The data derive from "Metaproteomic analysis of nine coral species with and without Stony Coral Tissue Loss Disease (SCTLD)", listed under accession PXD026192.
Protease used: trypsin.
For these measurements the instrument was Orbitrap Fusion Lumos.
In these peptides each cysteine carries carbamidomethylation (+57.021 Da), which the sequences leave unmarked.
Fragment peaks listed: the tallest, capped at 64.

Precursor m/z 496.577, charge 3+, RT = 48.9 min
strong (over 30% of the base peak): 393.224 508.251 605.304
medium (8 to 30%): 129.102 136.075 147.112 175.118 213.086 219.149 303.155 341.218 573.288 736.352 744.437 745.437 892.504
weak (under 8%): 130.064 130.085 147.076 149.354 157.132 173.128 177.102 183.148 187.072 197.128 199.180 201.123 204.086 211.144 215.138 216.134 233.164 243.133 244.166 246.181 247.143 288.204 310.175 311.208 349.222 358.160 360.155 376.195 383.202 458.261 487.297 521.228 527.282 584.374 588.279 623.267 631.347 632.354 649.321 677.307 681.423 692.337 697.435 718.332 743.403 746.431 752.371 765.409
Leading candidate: SKIEDYFPDFAR [99%]
PTMs: none
Chemical formula: C69H98N16O21
Calculated monoisotopic mass: 1486.7092 Da
Backbone bonds with an ion: 8 of 11
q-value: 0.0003
Residues whose order the peaks leave open: S1-K2, I3-E4, F10-A11
Peaks accounted for:
y_1: 175.118
y_3: 393.224
y_4: 508.251
y_5: 605.304
y_5^2: 303.155
y_6: 752.371
b_2: 216.134
b_4: 458.261
b_5: 573.288
b_6: 736.352
y_3-NH3: 376.195
y_5-NH3: 588.279
y_11-NH3^2: 692.337
b_3-H2O: 311.208
internal PD: 213.086
internal IE-CO: 215.138
internal IE: 243.133
internal IED: 358.160
internal FPD: 360.155
Y immonium: 136.075